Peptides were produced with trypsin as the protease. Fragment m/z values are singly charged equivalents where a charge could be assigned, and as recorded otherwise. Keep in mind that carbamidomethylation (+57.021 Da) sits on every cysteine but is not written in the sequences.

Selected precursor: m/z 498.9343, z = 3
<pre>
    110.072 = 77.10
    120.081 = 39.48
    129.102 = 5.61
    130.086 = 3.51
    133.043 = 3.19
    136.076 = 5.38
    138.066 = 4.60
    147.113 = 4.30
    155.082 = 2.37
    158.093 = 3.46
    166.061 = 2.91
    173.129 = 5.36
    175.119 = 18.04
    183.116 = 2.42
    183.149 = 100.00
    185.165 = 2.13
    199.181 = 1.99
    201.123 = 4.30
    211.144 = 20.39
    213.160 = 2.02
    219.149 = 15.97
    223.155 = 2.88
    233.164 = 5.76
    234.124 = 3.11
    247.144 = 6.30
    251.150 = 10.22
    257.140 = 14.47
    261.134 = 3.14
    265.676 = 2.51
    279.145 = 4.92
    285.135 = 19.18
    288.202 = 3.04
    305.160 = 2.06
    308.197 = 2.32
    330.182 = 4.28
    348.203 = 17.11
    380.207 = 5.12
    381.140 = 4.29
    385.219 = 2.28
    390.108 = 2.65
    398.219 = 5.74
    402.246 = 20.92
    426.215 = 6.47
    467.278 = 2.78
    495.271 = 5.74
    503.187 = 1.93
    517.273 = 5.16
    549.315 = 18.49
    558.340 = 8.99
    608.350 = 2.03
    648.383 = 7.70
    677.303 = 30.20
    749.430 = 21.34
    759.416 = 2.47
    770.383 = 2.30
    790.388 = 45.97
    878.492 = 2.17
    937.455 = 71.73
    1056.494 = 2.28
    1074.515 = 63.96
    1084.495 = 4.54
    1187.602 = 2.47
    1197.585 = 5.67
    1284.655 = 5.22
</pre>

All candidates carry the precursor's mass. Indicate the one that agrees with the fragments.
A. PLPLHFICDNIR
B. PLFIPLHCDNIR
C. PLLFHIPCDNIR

Answer: A, PLPLHFICDNIR. Count of matched b and y ions: 13 for A, 7 for B and 8 for C.

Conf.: 99%
Peaks accounted for:
- 110.072: immonium H
- 120.081: immonium F
- 133.043: immonium C(cam)
- 158.093: y(1)-NH3
- 175.119: y(1)
- 183.149: a(2)
- 211.144: b(2)
- 223.155: internal-LH-CO
- 251.150: internal-LH
- 257.140: internal-HF-CO
- 285.135: internal-HF
- 288.202: y(2)
- 308.197: b(3)
- 348.203: internal-PLH
- 385.219: y(3)-NH3
- 390.108: internal-CDN
- 398.219: internal-LHF
- 402.246: y(3)
- 495.271: internal-PLHF
- 517.273: y(4)
- 558.340: b(5)
- 677.303: y(5)
- 790.388: y(6)
- 937.455: y(7)
- 1074.515: y(8)
- 1187.602: y(9)
- 1284.655: y(10)